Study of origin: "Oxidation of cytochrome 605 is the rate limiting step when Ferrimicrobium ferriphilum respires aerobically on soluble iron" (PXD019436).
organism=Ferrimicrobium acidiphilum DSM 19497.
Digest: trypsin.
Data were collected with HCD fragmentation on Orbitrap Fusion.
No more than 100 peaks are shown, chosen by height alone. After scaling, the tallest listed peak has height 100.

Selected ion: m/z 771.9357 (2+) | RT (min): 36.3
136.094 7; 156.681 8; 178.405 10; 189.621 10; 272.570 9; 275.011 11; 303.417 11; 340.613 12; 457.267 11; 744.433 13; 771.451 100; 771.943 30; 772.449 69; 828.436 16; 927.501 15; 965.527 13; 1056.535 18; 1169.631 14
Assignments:
y9 1056.535
y7 828.436
y8 927.501
y10 1169.631
b9-18 965.527
Candidate: ILFIEVGPNKEQR
Posterior probability: 0.90
Modified residues: none
Calculated monoisotopic mass: 1541.8566 Da
Error: +0.2 ppm
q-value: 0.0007
Species: Ferrimicrobium acidiphilum
Order not fixed by the main ion series: I1-F3, G7-R13